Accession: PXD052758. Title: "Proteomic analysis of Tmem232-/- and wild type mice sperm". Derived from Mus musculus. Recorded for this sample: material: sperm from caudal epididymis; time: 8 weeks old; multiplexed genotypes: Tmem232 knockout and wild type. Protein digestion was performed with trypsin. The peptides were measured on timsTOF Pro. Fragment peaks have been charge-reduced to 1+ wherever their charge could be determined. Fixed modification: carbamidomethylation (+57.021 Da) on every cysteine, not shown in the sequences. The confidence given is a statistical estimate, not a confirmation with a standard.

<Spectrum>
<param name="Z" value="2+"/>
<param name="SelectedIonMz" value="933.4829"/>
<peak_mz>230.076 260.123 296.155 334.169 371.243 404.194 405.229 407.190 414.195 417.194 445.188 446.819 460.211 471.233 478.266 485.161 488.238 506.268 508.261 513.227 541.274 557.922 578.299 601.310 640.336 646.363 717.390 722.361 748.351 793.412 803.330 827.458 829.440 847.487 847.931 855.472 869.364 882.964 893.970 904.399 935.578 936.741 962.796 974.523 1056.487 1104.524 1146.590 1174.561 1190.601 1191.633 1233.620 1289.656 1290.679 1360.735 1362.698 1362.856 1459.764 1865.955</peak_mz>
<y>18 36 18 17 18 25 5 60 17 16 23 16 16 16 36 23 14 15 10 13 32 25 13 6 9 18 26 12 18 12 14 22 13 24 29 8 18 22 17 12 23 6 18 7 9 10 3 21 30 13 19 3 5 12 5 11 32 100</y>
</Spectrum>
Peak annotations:
974.523	y(9)
1190.601	y(11)
1289.656	y(12)
1459.764	y(14)
882.964	y(17)++
260.123	b(3)
407.190	b(4)
506.268	b(5)
827.458	y(8)-H2O
478.266	a(5)
1865.955	precursor
445.188	internal VDTE
Ranked matches:
  TASFVAVDTELSGLGDRK (confidence 90%)
Elemental formula: C80H132N22O29
Calculated monoisotopic mass: 1864.9531 Da
Matched intensity: 35%
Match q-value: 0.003
Protein match: Target of EGR1 protein 1 (Toe1, Q9D2E2)
Location: 57-74
Taxon: Mus musculus